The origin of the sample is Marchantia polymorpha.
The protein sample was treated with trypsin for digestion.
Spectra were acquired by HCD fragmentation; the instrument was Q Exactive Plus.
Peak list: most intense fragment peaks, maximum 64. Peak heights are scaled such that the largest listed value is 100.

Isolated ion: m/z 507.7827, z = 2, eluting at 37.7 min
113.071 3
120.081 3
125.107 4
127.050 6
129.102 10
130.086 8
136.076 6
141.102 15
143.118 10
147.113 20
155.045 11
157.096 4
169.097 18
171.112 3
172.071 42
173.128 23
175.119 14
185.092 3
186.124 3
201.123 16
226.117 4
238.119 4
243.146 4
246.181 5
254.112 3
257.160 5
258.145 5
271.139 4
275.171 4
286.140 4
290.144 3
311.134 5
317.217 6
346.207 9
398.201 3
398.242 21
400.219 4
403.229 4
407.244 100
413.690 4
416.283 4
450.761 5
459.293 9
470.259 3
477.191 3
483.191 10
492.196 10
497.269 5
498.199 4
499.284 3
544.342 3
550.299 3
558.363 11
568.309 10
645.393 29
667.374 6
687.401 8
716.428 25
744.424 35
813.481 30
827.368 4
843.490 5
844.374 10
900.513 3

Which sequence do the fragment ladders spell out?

Converting the precursor at m/z 507.7827 (2+) to neutral mass gives 1013.551 Da.

y ions read from the C-terminal end; the starting point is water plus a proton (19.018):
y1 147.113: +128.095 = K
y2 275.171: +128.058 = Q
y3 346.207: +71.036 = A
y4 459.293: +113.086 = L/I
y5 558.363: +99.070 = V
y6 687.401: +129.038 = E
y7 744.424: +57.023 = G
y8 843.490: +99.066 = V
Intact peptide (MH+) less the final y ion: 171.07 = perhaps G + N (order unknown)

Starting from a proton (1.007), the b series reads from the N-terminus:
b2 172.071: +171.064 = perhaps G + N (order unknown)
b3 271.139: +99.068 = V

These steps get as far as (171.064 Da)VGEVLAQK, leaving the gaps open. Any L could be I.

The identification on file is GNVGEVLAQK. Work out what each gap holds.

GN weighs 171.064, for the gap of 171.064.
Peptide mass: 1013.551 Da (calculated).

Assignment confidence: 99%
Matched peaks: 147.113 (y1+) | 275.171 (y2+) | 346.207 (y3+) | 459.293 (y4+) | 558.363 (y5+) | 687.401 (y6+) | 744.424 (y7+) | 843.490 (y8+) | 172.071 (b2+) | 271.139 (b3+) | 129.102 (y1-H2O+) | 130.086 (y1-NH3+) | 257.160 (y2-H2O+) | 258.145 (y2-NH3+) | 470.259 (y9-H2O++) | 155.045 (b2-NH3+) | 254.112 (b3-NH3+) | 311.134 (b4-NH3+) | 243.146 (a3+) | 286.140 (int(VGE))
Probable second peptide in the scan: LSPATQVAVK, charge 2, m/z 507.30; its peaks: 201.123 (b2+) | 246.181 (y2+) | 317.217 (y3+) | 416.283 (y4+) | 544.342 (y5+) | 645.393 (y6+) | 716.428 (y7+) | 813.481 (y8+) | 900.513 (y9+)